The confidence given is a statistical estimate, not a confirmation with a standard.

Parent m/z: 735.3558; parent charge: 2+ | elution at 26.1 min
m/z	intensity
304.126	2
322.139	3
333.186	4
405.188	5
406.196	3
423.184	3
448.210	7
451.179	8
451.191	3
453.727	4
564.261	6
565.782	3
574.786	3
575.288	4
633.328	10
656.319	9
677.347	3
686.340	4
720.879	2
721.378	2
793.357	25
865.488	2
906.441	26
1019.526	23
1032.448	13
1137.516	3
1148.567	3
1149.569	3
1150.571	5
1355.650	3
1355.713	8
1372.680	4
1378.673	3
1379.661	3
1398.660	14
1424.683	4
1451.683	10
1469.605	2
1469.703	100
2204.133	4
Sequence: ASYELLC(cam)KDNTR
Confidence: 99%
Mods: carbamidomethylation on C7; Formula: C61H100N18O22S; Matched intensity: 74%; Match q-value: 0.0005
Assignments:
- 304.126: b3-H2O
- 322.139: b3
- 406.196: internal YEL
- 423.184: a4
- 451.179: b4
- 453.727: y7++
- 564.261: b5
- 565.782: y9-H2O++
- 574.786: y9++
- 575.288: y9++ isotope
- 633.328: y5
- 656.319: y10++
- 677.347: b6
- 793.357: y6
- 906.441: y7
- 1019.526: y8
- 1148.567: y9
- 1149.569: y9 isotope
- 1398.660: y11
- 1469.703: prec

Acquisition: Protease for the digest: trypsin. What were the spectra measured on? timsTOF Pro.